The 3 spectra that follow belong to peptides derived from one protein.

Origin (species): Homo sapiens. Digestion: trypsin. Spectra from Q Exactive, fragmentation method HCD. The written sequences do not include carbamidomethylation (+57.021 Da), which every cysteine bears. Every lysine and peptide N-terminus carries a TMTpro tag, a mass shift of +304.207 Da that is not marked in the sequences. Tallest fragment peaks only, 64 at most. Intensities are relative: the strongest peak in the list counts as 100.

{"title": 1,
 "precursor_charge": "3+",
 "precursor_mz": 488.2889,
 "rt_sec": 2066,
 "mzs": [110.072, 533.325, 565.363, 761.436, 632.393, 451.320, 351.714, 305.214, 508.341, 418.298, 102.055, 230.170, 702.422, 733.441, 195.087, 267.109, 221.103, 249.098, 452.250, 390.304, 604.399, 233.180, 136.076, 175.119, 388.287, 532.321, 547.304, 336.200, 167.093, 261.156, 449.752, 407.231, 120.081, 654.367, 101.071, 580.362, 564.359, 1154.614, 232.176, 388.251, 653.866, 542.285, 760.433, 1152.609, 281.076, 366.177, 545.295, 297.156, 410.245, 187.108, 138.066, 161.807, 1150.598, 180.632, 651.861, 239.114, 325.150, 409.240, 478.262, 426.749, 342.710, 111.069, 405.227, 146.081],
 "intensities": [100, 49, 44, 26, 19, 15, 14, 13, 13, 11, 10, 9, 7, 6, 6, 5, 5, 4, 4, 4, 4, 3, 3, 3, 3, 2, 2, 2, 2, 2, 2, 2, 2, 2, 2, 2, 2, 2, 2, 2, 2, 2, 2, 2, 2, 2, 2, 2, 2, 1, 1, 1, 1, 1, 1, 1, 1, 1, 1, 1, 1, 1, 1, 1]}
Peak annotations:
ion	m/z
E immonium	102.055
H immonium	110.072
internal HG-CO	167.093
internal HG	195.087
internal EH-CO	239.114
internal EH-H2O	249.098
internal EH	267.109
intact tag	305.214
y4^2	351.714
internal VEH	366.177
a1	390.304
y5-H2O^2	407.231
b1	418.298
b5^2	449.752
y1	451.320
b6^2	478.262
y2	508.341
b2	533.325
y3	565.363
a3	604.399
b3	632.393
y4	702.422
a4	733.441
b4	761.436
Top candidate: IDVEHGGK (near certain, 99%)

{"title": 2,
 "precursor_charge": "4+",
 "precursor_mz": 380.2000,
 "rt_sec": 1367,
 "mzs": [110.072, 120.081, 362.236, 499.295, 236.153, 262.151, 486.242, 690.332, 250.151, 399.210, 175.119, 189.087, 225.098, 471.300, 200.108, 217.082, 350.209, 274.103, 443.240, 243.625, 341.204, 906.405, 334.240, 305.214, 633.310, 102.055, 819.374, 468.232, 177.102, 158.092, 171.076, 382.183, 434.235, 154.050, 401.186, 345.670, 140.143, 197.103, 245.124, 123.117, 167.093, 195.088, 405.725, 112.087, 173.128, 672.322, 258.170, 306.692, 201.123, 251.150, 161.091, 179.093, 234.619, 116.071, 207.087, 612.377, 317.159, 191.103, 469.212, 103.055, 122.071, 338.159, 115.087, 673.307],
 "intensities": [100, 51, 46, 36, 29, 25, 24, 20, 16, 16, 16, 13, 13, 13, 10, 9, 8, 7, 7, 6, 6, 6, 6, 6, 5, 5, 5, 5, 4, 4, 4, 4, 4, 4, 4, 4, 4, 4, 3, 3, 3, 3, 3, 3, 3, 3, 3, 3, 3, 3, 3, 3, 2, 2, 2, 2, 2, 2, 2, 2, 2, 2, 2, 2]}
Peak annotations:
ion	m/z
E immonium	102.055
H immonium	110.072
R-NH3 immonium	112.087
F immonium	120.081
y1-NH3	158.092
internal LS-CO	173.128
y1	175.119
internal SE-CO	189.087
y3-H2O^2	191.103
internal SH-CO	197.103
y3^2	200.108
internal LS	201.123
internal SH-H2O	207.087
internal SE	217.082
internal SH	225.098
y4-H2O^2	234.619
y4^2	243.625
y2-NH3	245.124
b2^2	250.151
internal HL	251.150
y2	262.151
internal SEG	274.103
intact tag	305.214
b3^2	306.692
y5^2	317.159
a1	334.240
b4-H2O^2	341.204
y6^2	345.670
b4^2	350.209
b1	362.236
y3-NH3	382.183
y3	399.210
y7-H2O^2	401.186
b5-H2O^2	405.725
b6-H2O^2	434.235
b6^2	443.240
y4-H2O	468.232
y4-NH3	469.212
a2	471.300
y4	486.242
b2	499.295
b3	612.377
y5	633.310
y6-H2O	672.322
y6-NH3	673.307
y6	690.332
y7	819.374
y8	906.405
Top candidate: GHLSEGFSHSR (near certain, 99%)

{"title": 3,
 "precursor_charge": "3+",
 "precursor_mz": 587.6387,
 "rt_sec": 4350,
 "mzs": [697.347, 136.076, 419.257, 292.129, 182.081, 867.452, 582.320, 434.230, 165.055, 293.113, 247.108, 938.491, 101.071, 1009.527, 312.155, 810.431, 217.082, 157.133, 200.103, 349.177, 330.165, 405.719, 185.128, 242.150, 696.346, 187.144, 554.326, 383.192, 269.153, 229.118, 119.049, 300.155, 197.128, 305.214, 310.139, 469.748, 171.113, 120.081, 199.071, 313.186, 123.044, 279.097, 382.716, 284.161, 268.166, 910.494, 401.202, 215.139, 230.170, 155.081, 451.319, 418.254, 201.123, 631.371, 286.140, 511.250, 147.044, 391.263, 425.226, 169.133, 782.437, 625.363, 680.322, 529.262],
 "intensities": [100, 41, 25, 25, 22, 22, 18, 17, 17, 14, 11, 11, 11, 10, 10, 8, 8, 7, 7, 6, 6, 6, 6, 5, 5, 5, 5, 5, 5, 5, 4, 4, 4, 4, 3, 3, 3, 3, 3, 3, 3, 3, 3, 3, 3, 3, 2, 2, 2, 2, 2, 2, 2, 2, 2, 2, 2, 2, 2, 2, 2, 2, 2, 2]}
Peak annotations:
ion	m/z
Q immonium	101.071
Y immonium	136.076
internal AL-CO	157.133
internal IG	171.113
y1	182.081
internal AL	185.128
internal TI-CO	187.144
internal TI-H2O	197.128
internal DT-H2O	199.071
internal GAA	200.103
internal DI-CO	201.123
internal TI	215.139
internal DT	217.082
internal DI	229.118
internal IQ	242.150
internal YD	279.097
internal DIG	286.140
y2-H2O	292.129
y2-NH3	293.113
internal ALD	300.155
intact tag	305.214
y2	310.139
internal LDT-H2O	312.155
internal IGAA	313.186
internal LDT	330.165
a1	391.263
internal ALDT	401.202
b1	419.257
a2	554.326
b2	582.320
b3-NH3	680.322
b3	697.347
a4	782.437
b4	810.431
b5	867.452
a6	910.494
b6	938.491
b7	1009.527
Top candidate: NYDIGAALDTIQY (near certain, 99%)

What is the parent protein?
Sequestosome-1 (SQSTM1, Q13501).

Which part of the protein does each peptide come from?
GHLSEGFSHSR (173-183), IDVEHGGK (257-264), NYDIGAALDTIQY (421-433).

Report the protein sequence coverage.
The peptides cover 32 of the 440 residues, i.e. 7%.